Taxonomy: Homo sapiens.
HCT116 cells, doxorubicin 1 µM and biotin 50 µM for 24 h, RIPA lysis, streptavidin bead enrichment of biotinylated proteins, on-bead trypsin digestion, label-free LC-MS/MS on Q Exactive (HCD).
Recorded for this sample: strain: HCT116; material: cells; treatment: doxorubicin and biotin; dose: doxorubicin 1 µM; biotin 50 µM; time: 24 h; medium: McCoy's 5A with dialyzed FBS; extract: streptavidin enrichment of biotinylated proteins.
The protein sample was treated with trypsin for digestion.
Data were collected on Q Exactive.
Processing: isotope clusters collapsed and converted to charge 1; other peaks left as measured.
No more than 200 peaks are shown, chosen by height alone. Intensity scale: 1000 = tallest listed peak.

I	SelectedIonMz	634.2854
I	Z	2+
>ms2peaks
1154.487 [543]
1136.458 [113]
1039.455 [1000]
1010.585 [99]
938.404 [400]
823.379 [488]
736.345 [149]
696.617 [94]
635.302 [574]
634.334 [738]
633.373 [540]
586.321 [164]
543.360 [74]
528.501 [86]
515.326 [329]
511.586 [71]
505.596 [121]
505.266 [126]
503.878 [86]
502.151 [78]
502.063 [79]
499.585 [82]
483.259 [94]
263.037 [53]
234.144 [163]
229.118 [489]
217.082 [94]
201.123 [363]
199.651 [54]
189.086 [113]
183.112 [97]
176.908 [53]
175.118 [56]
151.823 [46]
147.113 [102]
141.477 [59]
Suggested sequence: IDTDSTSQGESK
Confidence: 99%
Mods: none
Error: -1.0 ppm
Intensity explained: 51%
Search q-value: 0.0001
Protein's organism: Homo sapiens
Peptide ends: one end was not made by the enzyme
Fragment ions: 147.11 is y_1, 189.09 is int ST, 201.12 is a_2, 217.08 is int DT, 229.12 is b_2, 234.14 is y_2, 736.35 is y_7, 823.38 is y_8, 938.40 is y_9, 1039.46 is y_10, 1136.46 is y_11-H2O, 1154.49 is y_11